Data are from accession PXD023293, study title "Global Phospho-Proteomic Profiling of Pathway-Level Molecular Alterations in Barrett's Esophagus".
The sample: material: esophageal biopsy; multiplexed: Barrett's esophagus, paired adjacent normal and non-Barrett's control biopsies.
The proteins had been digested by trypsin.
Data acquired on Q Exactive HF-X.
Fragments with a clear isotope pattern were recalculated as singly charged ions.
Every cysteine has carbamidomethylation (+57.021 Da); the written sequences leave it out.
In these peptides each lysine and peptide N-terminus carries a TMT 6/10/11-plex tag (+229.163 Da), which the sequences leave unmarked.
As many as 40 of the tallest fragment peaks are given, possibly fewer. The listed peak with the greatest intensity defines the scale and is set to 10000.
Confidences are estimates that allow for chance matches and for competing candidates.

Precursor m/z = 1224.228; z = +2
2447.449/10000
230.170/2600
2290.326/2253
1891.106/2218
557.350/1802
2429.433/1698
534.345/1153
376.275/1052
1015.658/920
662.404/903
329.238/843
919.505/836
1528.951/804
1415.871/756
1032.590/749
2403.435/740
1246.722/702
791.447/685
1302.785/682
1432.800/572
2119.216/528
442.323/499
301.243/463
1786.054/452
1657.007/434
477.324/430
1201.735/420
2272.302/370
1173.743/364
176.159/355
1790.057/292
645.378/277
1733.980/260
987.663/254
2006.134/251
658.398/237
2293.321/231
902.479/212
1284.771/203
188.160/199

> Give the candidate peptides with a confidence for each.
1. VLDTKWTLLQEQGTK (secure, 99%)

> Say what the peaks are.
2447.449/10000 prec
230.170/2600 intact tag
2290.326/2253 ?
1891.106/2218 y12
557.350/1802 b3
2429.433/1698 ?
534.345/1153 y3
376.275/1052 y1
1015.658/920 b5
662.404/903 y4
329.238/843 b1
919.505/836 y6
1528.951/804 b9
1415.871/756 b8
1032.590/749 y7
2403.435/740 ?
1246.722/702 y9
791.447/685 y5
1302.785/682 b7
1432.800/572 y10
2119.216/528 y14
442.323/499 b2
301.243/463 a1
1786.054/452 b11
1657.007/434 b10
477.324/430 y2
1201.735/420 b6
2272.302/370 ?
1173.743/364 a6
176.159/355 ?
1790.057/292 y11
645.378/277 y4-NH3
1733.980/260 ?
987.663/254 a5
2006.134/251 y13
658.398/237 b4
2293.321/231 ?
902.479/212 y6-NH3
1284.771/203 b7-H2O
188.160/199 ?

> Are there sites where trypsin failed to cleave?
The enzyme failed to cut after K5, giving a count of 1.